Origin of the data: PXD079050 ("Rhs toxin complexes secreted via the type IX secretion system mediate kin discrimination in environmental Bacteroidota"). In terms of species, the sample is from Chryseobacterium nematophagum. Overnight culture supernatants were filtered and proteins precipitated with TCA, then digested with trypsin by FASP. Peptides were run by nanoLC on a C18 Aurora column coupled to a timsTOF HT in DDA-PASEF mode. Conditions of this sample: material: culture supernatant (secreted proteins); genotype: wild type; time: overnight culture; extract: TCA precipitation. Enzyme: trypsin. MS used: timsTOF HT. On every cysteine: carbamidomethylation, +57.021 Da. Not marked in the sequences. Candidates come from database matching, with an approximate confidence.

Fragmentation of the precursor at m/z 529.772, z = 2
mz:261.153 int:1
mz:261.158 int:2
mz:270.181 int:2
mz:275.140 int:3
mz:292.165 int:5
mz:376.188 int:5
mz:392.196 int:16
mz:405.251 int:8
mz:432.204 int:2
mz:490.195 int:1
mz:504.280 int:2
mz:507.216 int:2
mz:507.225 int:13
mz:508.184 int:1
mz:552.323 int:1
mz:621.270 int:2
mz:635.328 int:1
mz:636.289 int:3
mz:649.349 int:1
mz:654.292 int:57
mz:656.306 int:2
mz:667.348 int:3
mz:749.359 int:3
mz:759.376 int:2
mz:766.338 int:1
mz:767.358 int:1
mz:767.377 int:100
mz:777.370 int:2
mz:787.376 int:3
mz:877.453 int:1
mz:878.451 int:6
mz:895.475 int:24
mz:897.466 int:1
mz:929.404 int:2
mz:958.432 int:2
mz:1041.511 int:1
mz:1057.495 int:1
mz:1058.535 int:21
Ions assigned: 261.16: y3 +GGK, 392.20: y4 +M, 507.23: y5 +D, 654.29: y6 +F, 767.38: y7 +I, 895.48: y8 +K, 292.17: b2 +YK, 405.25: b3 +I, 552.32: b4 +F, 667.35: b5 +D, 490.20: y5-NH3, 636.29: y6-H2O, 749.36: y7-H2O, 877.45: y8-H2O, 878.45: y8-NH3, 275.14: b2-NH3, 1058.54: precursor, 376.19: internal IFD, 504.28: internal KIFD
Putative IDs:
* YKIFDMGGK [0.99]
Modified residues: none | Chemical formula: C49H75N11O13S | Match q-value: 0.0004 | Residues whose order the peaks leave open: G7-K9